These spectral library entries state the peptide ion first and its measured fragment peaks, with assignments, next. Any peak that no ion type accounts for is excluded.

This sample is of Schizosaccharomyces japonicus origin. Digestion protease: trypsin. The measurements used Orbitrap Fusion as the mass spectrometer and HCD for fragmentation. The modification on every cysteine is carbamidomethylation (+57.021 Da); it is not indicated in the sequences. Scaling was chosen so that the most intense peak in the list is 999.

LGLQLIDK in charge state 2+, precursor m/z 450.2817
[129.102, 34] [y1-H2O+]
[143.117, 53] [a2+]
[147.112, 36] [y1+]
[171.112, 101] [b2+]
[242.149, 70] [internal LQ]
[262.139, 159] [y2+]
[299.171, 159] [internal GLQ]
[355.234, 57] [internal LQL]
[375.223, 153] [y3+]
[395.227, 35] [b4-NH3+]
[412.254, 209] [b4+]
[470.258, 34] [internal QLID]
[488.307, 271] [y4+]
[525.340, 86] [b5+]
[598.357, 79] [y5-H2O+]
[599.344, 223] [y5-NH3+]
[616.367, 247] [y5+]
[729.451, 312] [y6+]
[786.471, 999] [y7+]
Probability: 99%

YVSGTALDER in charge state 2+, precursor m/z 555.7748
[136.076, 171] [imm. Y]
[175.117, 25] [y1+]
[235.144, 421] [a2+]
[263.139, 108] [b2+]
[304.161, 94] [y2+]
[350.172, 25] [b3+]
[532.271, 42] [y4+]
[603.314, 58] [y5+]
[704.362, 35] [y6+]
[761.380, 130] [y7+]
[830.400, 72] [y8-H2O+]
[831.384, 34] [y8-NH3+]
[848.411, 999] [y8+]
[947.477, 60] [y9+]
Probability: 99%